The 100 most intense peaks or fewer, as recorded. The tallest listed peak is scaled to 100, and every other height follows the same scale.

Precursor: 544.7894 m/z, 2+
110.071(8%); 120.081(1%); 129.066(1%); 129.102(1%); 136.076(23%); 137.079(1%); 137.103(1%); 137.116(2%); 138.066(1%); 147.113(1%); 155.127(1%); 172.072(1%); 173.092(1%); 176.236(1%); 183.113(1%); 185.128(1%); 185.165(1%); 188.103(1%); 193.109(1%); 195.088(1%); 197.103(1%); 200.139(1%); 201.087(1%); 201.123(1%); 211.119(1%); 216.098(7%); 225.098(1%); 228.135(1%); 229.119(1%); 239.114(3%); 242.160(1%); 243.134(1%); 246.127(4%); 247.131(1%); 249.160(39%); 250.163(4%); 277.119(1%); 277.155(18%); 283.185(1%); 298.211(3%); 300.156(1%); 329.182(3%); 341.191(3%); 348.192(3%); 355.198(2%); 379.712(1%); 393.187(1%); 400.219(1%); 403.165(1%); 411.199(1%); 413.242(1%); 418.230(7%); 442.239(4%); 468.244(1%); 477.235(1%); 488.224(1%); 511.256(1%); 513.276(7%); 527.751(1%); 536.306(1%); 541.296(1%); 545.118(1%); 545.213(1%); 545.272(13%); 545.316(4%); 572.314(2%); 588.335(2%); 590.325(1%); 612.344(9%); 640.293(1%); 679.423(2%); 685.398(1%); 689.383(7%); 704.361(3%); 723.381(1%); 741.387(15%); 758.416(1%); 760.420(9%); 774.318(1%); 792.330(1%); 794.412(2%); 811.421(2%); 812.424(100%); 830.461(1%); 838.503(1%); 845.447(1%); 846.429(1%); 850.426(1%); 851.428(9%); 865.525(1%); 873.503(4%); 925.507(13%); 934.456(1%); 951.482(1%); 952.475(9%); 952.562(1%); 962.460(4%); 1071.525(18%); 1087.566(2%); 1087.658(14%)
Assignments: 155.127: y1 +K[Label:13C(6)15N(2)]; 341.191: y3 +GE; 442.239: y4 +T; 513.276: y5 +A; 612.344: y6 +V; 741.387: y7 +E; 812.424: y8 +A; 925.507: y9 +L; 277.155: b2 +YL; 348.192: b3 +A; 477.235: b4 +E; 934.456: b9; 137.116: y1-H2O; 723.381: y7-H2O; 794.412: y8-H2O; 249.160: a2; 173.092: int(AT); 185.128: int(LA); 201.087: int(AE); 201.123: int(EV-CO); 229.119: int(EV); 300.156: int(AEV); 329.182: int(VATG); 413.242: int(LAEV); 136.076: immonium Y; 137.079: immonium Y 13C; 250.163: a2 13C
Proposed peptide: YLAEVATGEK[Label:13C(6)15N(2)]
Probability: 0.99
Theoretical neutral mass: 1087.5641 Da
Precursor mass error: +0.1 ppm
Backbone bonds with an ion: 8 of 9
From protein: 14-3-3 protein gamma (YWHAG, P61981)
Location: 133-142

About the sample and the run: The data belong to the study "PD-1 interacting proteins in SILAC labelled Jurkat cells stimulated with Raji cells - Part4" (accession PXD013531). The sample is from Homo sapiens. Sample details: strain: Jurkat T cells with heavy-labelled Raji B cells; material: PD-1-OST affinity-purified complexes from cell lysate; extract: Strep-Tactin affinity purification. The peptides result from digestion with trypsin. MS/MS acquired on Orbitrap Fusion Lumos. Fragment m/z values are singly charged equivalents where a charge could be assigned, and as recorded otherwise.